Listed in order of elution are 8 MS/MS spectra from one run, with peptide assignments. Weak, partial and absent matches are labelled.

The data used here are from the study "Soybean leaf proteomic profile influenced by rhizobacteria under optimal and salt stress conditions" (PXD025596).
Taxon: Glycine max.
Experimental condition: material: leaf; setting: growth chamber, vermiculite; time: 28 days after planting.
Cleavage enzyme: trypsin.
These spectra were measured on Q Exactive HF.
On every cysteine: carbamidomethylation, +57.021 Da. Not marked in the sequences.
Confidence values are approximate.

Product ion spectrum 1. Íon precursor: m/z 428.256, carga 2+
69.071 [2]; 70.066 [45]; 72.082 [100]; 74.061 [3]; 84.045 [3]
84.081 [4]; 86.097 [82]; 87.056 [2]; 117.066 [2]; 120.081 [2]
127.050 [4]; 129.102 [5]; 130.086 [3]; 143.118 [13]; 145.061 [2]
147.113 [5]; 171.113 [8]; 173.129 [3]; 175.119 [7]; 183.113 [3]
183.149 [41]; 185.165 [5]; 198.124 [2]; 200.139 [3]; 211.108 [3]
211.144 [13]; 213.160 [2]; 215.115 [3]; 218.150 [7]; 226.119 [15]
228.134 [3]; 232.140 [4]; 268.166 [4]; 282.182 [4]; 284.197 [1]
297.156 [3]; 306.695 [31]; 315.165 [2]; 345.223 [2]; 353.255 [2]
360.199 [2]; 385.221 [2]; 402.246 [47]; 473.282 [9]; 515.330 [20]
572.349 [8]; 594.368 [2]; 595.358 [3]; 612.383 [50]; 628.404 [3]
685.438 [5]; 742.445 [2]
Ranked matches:
1) GSVPIGIGR	99%
Matched peaks: [(72.08, "immonium V"), (86.10, "immonium L/I"), (612.38, "y(6)"), (402.25, "y(4)"), (70.07, "immonium P"), (183.15, "int PI-CO"), (306.70, "y(6)^2+"), (515.33, "y(5)"), (226.12, "b(3)-H2O"), (211.14, "int PI"), (175.12, "y(1)"), (268.17, "int PIG"), (232.14, "y(2)"), (127.05, "b(2)-H2O"), (215.12, "y(2)-NH3"), (595.36, "y(6)-NH3"), (228.13, "int GIG"), (145.06, "b(2)"), (117.07, "a(2)"), (385.22, "y(4)-NH3"), (345.22, "y(3)")]
Further peaks fit a co-eluting peptide: AVIVLQGR (2+), giving b(2) 171.11, b(3) 284.20, y(3) 360.20, y(4) 473.28, y(5) 572.35, y(6) 685.44

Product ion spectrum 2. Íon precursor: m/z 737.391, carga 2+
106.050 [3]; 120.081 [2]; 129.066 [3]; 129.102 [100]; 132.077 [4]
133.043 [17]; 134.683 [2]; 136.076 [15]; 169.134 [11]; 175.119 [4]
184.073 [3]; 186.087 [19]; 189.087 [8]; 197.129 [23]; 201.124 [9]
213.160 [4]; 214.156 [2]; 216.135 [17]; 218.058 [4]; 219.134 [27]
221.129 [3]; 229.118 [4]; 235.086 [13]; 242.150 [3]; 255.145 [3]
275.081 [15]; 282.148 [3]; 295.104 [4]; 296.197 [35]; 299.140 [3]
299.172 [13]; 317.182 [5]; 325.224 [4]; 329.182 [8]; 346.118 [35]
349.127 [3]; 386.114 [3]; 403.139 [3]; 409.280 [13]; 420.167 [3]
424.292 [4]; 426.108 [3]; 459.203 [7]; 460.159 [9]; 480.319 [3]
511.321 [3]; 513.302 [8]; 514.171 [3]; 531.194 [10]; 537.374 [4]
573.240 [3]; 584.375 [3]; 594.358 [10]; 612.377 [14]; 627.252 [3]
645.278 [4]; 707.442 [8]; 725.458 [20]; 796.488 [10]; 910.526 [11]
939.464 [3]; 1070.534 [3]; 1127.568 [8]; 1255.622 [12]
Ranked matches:
1) TSKPVVIANCGQLS	99%
Matched peaks: [(346.12, "int ANC"), (296.20, "int PVV"), (219.13, "y(2)"), (725.46, "b(7)"), (133.04, "immonium C(cam)"), (612.38, "b(6)"), (409.28, "int PVVI"), (299.17, "b(3)-H2O"), (1255.62, "b(12)"), (910.53, "b(9)"), (796.49, "b(8)"), (594.36, "b(6)-H2O"), (460.16, "int NCGQ"), (201.12, "y(2)-H2O"), (513.30, "b(5)"), (1127.57, "b(11)"), (329.18, "y(3)-H2O"), (707.44, "b(7)-H2O"), (189.09, "b(2)"), (459.20, "int IANC"), (317.18, "b(3)"), (424.29, "int KPVV"), (325.22, "int KPV"), (584.38, "a(6)"), (480.32, "int PVVIA"), (403.14, "int ANCG"), (106.05, "y(1)")]

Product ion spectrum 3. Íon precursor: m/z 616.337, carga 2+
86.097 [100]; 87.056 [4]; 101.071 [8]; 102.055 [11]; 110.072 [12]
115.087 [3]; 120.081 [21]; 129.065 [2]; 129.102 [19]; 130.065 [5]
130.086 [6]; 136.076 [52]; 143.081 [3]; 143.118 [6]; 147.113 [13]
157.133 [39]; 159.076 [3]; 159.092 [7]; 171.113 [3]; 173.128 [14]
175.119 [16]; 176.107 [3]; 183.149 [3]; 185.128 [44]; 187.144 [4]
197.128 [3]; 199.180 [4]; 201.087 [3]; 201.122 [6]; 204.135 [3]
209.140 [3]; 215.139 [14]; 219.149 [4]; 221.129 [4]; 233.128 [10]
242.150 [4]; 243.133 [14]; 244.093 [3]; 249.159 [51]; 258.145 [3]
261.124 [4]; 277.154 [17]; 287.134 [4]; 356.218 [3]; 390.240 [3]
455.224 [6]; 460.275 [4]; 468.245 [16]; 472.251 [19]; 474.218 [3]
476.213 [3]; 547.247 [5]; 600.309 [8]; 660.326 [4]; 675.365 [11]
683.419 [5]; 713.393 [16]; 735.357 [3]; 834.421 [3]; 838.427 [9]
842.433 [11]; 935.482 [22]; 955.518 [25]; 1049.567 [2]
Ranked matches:
1) YILELQPAER	99%
Matched peaks: [(86.10, "immonium L/I"), (136.08, "immonium Y"), (249.16, "a(2)"), (955.52, "y(8)"), (472.25, "y(4)"), (277.15, "b(2)"), (175.12, "y(1)"), (468.25, "int ELQP"), (713.39, "y(6)"), (243.13, "int LE"), (215.14, "int LE-CO"), (842.43, "y(7)"), (102.06, "immonium E"), (600.31, "y(5)"), (101.07, "immonium Q"), (455.22, "y(4)-NH3"), (287.13, "y(2)-NH3"), (242.15, "int LQ"), (201.09, "int AE"), (390.24, "b(3)"), (356.22, "int ILE")]

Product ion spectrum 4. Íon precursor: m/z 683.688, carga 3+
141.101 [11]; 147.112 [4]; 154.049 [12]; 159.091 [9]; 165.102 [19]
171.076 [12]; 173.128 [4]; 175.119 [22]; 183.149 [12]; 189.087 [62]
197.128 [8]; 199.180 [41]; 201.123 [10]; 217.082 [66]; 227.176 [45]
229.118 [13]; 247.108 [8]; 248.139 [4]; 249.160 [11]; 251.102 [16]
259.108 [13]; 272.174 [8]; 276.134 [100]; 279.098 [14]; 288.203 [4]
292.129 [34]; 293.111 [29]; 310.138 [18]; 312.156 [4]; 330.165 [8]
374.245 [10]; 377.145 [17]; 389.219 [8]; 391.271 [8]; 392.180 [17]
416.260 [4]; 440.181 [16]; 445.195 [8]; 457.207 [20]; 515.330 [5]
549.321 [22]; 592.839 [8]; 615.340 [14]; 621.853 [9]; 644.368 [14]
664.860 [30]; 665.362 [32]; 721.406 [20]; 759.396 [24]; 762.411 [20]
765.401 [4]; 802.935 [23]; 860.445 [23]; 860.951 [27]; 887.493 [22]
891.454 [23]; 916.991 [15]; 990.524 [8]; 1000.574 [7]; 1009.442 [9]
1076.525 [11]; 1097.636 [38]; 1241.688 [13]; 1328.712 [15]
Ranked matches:
1) SELDYLSGSPIKDEVIQR	99%
Matched peaks: [(217.08, "b(2)"), (189.09, "a(2)"), (1097.64, "y(9)"), (665.36, "y(12)^2+ isotope"), (664.86, "y(12)^2+"), (860.95, "y(15)^2+ isotope"), (759.40, "y(6)"), (802.94, "y(14)^2+"), (860.45, "y(15)^2+"), (549.32, "y(9)^2+"), (175.12, "y(1)"), (887.49, "y(7)"), (721.41, "y(13)^2+"), (392.18, "int LDY"), (1328.71, "y(12)"), (916.99, "y(16)^2+"), (644.37, "y(5)"), (1241.69, "y(11)"), (445.20, "b(4)"), (592.84, "y(10)^2+"), (330.17, "b(3)"), (1000.57, "y(8)"), (515.33, "y(4)"), (416.26, "y(3)"), (312.16, "b(3)-H2O")]

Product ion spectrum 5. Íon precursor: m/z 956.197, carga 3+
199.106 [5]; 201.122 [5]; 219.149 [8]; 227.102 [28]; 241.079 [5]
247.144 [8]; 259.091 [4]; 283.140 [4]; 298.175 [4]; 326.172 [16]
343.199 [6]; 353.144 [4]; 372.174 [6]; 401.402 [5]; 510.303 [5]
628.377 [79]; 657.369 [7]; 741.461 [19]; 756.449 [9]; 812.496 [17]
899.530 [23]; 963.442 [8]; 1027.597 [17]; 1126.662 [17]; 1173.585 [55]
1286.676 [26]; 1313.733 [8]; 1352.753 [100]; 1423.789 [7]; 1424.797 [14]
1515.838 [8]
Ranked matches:
1) VFAGGKPVPFTAASLAPEVQSAIPSGLVR	90%
Matched peaks: [(1352.75, "y(13)"), (628.38, "y(6)"), (227.10, "int PE"), (899.53, "y(9)"), (741.46, "y(7)"), (1027.60, "y(10)"), (1126.66, "y(11)"), (812.50, "y(8)"), (326.17, "int PEV"), (247.14, "b(2)"), (219.15, "a(2)"), (657.37, "b(7)"), (1423.79, "y(14)"), (343.20, "int AASL"), (199.11, "int PE-CO"), (201.12, "int SL"), (298.18, "int IPS")]

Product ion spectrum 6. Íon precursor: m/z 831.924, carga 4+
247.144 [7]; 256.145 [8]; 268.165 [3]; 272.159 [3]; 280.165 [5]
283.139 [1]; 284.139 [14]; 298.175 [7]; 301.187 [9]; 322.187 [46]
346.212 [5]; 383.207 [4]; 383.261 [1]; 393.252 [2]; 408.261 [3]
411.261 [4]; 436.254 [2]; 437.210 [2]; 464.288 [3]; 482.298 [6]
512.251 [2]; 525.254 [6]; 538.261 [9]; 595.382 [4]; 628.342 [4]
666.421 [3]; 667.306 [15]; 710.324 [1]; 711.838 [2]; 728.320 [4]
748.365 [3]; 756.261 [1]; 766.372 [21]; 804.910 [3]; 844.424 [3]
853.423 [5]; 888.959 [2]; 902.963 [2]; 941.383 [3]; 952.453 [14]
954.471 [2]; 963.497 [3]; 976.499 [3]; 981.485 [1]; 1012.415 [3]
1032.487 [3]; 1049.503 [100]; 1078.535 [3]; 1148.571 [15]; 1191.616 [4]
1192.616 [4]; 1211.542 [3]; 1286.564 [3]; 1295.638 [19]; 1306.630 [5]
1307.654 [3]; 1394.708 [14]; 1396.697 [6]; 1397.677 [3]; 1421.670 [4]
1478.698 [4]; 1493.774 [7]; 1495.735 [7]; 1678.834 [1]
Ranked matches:
1) GPAPLSLALAHCDIDDGKVVFVPWVETDFR	90%
Matched peaks: [(1049.50, "y(8)"), (322.19, "y(2)"), (766.37, "y(6)"), (1295.64, "y(10)"), (667.31, "y(5)"), (1148.57, "y(9)"), (284.14, "int PW"), (952.45, "y(7)"), (1394.71, "y(11)"), (538.26, "y(4)"), (256.15, "int PW-CO"), (298.18, "int PLS"), (1493.77, "y(12)"), (247.14, "int VF"), (525.25, "y(8)^2+"), (482.30, "int PLSLA"), (346.21, "int VVF"), (280.17, "int PLS-H2O"), (728.32, "int PWVETD"), (411.26, "int PLSL"), (383.21, "int VPW"), (595.38, "int PLSLAL"), (408.26, "a(5)"), (272.16, "int SLA"), (963.50, "b(27)^3+"), (748.37, "y(6)-H2O"), (436.25, "b(5)"), (512.25, "int PWVE"), (437.21, "y(3)")]

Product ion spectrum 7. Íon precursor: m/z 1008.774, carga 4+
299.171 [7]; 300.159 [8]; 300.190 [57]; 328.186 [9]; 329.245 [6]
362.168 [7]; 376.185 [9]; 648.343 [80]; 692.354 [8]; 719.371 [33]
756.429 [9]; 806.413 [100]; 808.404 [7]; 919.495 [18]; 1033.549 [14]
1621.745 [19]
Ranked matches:
1) SVLVDFLVGAGIKPTSIVSYNHLGNNDGMNLSAPQTFR	60%
Matched peaks: [(806.41, "y(7)"), (648.34, "y(5)"), (300.19, "b(3)"), (1621.75, "y(15)"), (919.50, "y(8)"), (328.19, "int LVD"), (756.43, "b(7)-H2O"), (376.19, "int DFL"), (299.17, "int GAGI"), (362.17, "int VDF")]

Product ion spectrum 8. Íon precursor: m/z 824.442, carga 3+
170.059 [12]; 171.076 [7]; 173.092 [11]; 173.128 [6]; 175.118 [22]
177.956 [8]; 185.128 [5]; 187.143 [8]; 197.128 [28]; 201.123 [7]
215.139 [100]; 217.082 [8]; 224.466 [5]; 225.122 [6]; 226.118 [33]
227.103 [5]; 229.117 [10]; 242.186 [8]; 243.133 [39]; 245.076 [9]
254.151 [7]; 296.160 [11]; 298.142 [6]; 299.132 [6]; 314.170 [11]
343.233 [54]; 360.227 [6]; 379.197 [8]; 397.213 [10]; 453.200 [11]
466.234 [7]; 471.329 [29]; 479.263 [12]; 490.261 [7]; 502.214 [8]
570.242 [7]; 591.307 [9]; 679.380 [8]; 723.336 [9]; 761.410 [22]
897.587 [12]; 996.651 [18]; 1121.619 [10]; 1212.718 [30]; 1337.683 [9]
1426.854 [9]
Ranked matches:
1) ELATSGIDEETLSEVEAILKPVK	90%
Matched peaks: [(215.14, "a(2)"), (343.23, "y(3)"), (243.13, "b(2)"), (1212.72, "y(11)"), (471.33, "y(4)"), (197.13, "int PV"), (996.65, "y(9)"), (897.59, "y(8)"), (296.16, "b(3)-H2O"), (314.17, "b(3)"), (173.09, "int AT"), (229.12, "int ID"), (397.21, "b(4)-H2O"), (1426.85, "y(13)"), (245.08, "int DE"), (242.19, "int LK"), (217.08, "int SE"), (201.12, "int LS"), (225.12, "b(2)-H2O"), (173.13, "int LS-CO"), (185.13, "int LA")]